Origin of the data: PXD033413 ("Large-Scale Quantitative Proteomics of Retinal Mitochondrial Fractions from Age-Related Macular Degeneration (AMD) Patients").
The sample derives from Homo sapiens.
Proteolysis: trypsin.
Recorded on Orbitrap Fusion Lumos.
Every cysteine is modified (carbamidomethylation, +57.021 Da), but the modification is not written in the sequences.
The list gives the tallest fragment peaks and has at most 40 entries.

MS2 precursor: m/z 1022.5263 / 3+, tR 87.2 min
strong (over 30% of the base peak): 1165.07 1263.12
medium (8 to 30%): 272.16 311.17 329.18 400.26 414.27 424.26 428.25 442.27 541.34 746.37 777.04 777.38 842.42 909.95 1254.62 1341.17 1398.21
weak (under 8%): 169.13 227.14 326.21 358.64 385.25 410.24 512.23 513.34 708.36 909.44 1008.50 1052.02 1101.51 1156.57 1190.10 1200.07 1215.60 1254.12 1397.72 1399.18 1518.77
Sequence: SAILGVPVPEGLDKGDRPHAYFGPEASASK [0.90]
Modified residues: none
Elemental formula: C137H213N37O43
Calculated monoisotopic mass: 3064.5618 Da
Precursor error: -1.5 ppm
Matched intensity: 64%
Neutral mass: 3064.557 Da
Order taken from the database: S1-I3, P7-V8, P9-E10, G11-D13, K14-F22, G23-K30
Peak assignments: 272.16 [b3]; 385.25 [b4]; 414.27 [a5]; 424.26 [b5-H2O]; 442.27 [b5]; 513.34 [a6]; 541.34 [b6]; 746.37 [y8]; 909.44 [y17²⁺]; 1052.02 [y20²⁺]; 1156.57 [y22-NH3²⁺]; 1165.07 [y22²⁺]; 1254.12 [y24-H2O²⁺]; 1254.62 [y24-NH3²⁺]; 1263.12 [y24²⁺]; 1341.17 [y26²⁺]; 1397.72 [y27²⁺]; 1398.21 [y27²⁺ isotope]